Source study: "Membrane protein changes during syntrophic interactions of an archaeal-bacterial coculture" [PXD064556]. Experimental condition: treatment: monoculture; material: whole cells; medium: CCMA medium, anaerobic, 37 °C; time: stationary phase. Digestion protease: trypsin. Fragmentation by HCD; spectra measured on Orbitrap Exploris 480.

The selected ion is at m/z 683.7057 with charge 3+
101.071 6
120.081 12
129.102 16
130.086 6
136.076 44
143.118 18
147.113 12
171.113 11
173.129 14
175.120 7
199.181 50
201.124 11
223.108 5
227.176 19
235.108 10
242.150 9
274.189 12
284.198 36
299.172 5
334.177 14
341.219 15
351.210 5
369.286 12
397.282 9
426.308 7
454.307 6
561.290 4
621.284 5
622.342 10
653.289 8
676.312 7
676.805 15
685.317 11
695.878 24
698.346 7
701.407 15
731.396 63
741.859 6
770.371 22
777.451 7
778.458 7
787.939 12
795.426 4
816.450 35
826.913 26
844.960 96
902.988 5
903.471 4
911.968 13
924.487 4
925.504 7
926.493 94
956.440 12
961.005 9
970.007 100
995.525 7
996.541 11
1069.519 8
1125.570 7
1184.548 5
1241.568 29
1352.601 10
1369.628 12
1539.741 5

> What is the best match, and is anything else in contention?
IIGILGIQGDIEEHEDAVK
Confidence: near certain, 99%

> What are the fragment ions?
101.071 imm(Q), 129.102 y(1)-H2O, 130.086 y(1)-NH3, 147.113 y(1), 199.181 a(2), 227.176 b(2), 284.198 b(3), 299.172 internal GIQ, 341.219 internal GILG, 369.286 a(4), 397.282 b(4), 561.290 y(5), 621.284 y(11)++, 676.312 y(12)-H2O++, 676.805 y(12)-NH3++, 685.317 y(12)++, 698.346 y(6), 741.859 y(13)++, 770.371 y(14)++, 826.913 y(15)++, 911.968 y(17)++, 956.440 y(8), 1069.519 y(9), 1184.548 y(10), 1241.568 y(11), 1352.601 y(12)-NH3, 1369.628 y(12), 1539.741 y(14)

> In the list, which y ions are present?
y1, y5, y6, y8, y9, y10, y11, y12, y13, y14, y15 and y17.

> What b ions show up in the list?
b2, b3 and b4.

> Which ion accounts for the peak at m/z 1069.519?
The peak at m/z 1069.519 is y(9): the last 9 residues (IEEHEDAVK), charge 1+.